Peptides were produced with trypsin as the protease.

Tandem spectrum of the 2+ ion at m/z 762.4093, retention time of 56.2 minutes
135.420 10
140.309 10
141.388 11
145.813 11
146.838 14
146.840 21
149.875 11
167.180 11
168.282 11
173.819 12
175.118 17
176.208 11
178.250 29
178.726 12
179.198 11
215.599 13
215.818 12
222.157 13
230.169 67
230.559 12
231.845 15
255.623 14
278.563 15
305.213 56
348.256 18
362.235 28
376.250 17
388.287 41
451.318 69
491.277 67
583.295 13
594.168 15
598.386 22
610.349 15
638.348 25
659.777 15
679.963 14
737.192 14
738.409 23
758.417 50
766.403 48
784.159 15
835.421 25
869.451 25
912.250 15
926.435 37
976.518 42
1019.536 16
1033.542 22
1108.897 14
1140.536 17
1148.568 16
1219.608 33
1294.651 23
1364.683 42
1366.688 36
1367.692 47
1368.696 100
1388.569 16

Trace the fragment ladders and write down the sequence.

From precursor m/z 762.4093 and charge 2+, the neutral mass comes to 1522.804 Da.

The y series goes from the C-terminus, and its starting value is water plus a proton (19.018):
y1 451.318: +432.300 = K(+304.21)
y2 598.386: +147.068 = F
y3 758.417: +160.031 = C(+57.02)
y5 1033.542: +275.125 = possibly F + Q
y6 1148.568: +115.026 = D
From the last y ion to the whole peptide (MH+): 375.24 = A with the terminal +304.21

b ladder as read from the N-terminus, with a proton (1.007) as the base:
b1 376.250: +375.243 = A with the terminal +304.21
b2 491.277: +115.027 = D
b3 638.348: +147.071 = F
b4 766.403: +128.055 = Q
b5 926.435: +160.032 = C(+57.02)
MH+ - H2O - last b ion: 579.37 = possibly F + K(+304.21)

The match is the peptide (+304.21)-ADFQC(+57.02)FK(+304.21). Its calculated mass is 1522.810 Da.

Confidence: confident, 99%
Ion assignments: y1 at 451.318; y2 at 598.386; y3 at 758.417; y5 at 1033.542; y6 at 1148.568; b1 at 376.250; b2 at 491.277; b3 at 638.348; b4 at 766.403; b5 at 926.435; y4-NH3 at 869.451; a1 at 348.256; a3 at 610.349; a4 at 738.409; cleaved tag at 305.213